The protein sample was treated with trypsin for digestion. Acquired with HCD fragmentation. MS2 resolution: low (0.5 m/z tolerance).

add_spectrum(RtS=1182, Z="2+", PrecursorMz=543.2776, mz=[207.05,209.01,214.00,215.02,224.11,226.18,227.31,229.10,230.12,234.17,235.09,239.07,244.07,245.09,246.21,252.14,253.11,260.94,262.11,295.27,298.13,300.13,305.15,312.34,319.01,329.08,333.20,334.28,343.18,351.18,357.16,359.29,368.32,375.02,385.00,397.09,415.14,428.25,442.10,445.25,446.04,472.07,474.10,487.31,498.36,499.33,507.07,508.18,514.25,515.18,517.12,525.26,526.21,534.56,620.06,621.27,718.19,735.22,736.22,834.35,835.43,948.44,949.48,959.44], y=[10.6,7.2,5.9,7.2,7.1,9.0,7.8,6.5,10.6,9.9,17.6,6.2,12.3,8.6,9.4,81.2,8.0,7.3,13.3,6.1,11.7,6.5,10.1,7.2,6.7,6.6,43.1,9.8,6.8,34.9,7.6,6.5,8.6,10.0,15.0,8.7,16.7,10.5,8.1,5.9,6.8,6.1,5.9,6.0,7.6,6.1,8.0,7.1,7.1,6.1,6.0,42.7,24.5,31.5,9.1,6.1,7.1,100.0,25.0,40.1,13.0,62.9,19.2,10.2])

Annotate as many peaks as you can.
ion	m/z
y2 +SR	262.11
y6	735.22
y6++	368.32
y7 +V	834.35
y8 +N	948.44
b2 +HN	252.14
b3 +V	351.18
y2-H2O	244.07
y3-H2O	343.18
b2-H2O	234.17
b2-NH3	235.09
b3-H2O	333.20
a2	224.11
p-H2O++	534.56
y6 isotope	736.22
y7 isotope	835.43
y8 isotope	949.48

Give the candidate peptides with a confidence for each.
HNVPNYVSR (99%)

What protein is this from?
Toxin YokI (yokI, O31998), residues 484 to 492.

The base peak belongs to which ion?
The ion y6 accounts for m/z 735.22: the last 6 residues (PNYVSR), charge 1+.

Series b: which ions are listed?
b2 and b3.